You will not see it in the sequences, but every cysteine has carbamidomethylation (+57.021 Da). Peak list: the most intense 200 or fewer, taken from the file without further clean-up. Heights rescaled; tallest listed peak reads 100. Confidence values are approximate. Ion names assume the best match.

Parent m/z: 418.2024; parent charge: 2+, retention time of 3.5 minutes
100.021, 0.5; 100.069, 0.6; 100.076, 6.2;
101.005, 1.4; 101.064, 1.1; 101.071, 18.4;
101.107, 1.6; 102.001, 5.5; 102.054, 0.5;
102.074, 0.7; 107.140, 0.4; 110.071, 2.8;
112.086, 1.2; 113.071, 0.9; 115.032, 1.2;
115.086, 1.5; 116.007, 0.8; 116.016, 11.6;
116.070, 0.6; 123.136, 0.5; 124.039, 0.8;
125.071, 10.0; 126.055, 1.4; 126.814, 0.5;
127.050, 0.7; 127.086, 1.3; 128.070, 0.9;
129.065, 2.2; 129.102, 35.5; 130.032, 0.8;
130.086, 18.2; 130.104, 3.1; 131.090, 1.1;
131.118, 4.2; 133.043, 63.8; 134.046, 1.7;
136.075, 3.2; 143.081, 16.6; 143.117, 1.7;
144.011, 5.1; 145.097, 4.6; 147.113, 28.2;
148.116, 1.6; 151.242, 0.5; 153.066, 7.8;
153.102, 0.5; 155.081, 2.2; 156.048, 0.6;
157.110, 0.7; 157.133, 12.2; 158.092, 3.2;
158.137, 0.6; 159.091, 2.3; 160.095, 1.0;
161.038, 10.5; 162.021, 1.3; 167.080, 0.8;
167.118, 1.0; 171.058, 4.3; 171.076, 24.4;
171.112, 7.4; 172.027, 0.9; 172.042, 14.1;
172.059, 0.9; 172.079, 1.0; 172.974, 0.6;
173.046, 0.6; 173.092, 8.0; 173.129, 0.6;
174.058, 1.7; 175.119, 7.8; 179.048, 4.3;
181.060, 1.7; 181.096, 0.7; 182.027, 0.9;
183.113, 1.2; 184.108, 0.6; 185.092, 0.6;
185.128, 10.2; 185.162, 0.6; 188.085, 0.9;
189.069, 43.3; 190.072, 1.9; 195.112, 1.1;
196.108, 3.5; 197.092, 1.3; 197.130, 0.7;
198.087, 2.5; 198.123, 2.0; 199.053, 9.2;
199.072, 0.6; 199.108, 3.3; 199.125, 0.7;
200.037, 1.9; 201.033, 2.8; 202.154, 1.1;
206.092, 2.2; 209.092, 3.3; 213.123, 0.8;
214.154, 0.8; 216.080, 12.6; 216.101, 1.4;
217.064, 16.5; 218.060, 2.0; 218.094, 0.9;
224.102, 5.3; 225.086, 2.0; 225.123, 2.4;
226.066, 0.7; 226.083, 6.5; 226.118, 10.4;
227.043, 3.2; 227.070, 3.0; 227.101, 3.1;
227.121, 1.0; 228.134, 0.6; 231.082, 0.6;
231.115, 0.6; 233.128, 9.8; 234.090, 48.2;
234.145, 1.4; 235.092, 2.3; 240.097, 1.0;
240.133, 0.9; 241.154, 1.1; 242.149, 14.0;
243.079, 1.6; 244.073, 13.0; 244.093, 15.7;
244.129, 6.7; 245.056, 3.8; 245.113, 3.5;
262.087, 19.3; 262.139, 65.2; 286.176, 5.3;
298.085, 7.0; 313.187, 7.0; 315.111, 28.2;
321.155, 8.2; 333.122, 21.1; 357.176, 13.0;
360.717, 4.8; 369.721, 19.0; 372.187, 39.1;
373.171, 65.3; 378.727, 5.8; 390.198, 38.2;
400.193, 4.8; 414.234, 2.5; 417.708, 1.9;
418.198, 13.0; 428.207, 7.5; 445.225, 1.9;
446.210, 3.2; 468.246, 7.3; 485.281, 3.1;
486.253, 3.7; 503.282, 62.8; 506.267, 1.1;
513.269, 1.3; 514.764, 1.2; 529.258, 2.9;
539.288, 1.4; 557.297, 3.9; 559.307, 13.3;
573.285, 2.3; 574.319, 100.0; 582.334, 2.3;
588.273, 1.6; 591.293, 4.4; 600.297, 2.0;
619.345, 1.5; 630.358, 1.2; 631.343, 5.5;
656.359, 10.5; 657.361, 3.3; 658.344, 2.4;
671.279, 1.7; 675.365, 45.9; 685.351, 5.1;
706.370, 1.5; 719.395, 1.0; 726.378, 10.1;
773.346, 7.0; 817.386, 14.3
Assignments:
101.071,Q immonium
101.107,K immonium
129.102,y1-18
130.086,y1-17
130.104,y1-18 isotope
131.090,y1-17 isotope
133.043,a1
134.046,a1 isotope
145.097,int. TA-28
147.113,y1
148.116,y1 isotope
155.081,int. TA-18
157.133,int. AL-28
158.137,int. AL-28 isotope
173.092,int. TA
185.128,int. AL
214.154,int. LQ-28
234.090,a2
235.092,a2 isotope
242.149,int. LQ
244.073,b2-18
244.093,int. QD
244.129,y2-18
245.113,y2-17
262.087,b2
262.139,y2
286.176,int. TAL
313.187,int. ALQ
315.111,b3-18
333.122,b3
357.176,int. LQD
372.187,y3-18
373.171,y3-17
390.198,y3
414.234,int. TALQ
418.198,p^2
446.210,b4
486.253,y4-17
503.282,y4
557.297,y5-17
574.319,y5
658.344,y6-17
671.279,b6-18
675.365,y6
Ranking:
1. CTALQDK (0.99)
Modified residues: only the fixed ones
Mass error: -0.4 ppm
Cleavages seen: 6 of 6
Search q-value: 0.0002
Neutral mass: 834.390 Da

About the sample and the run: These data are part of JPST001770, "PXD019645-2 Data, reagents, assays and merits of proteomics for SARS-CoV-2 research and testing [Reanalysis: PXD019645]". The peptides come from proteins digested with trypsin. Which instrument? Orbitrap Fusion Lumos.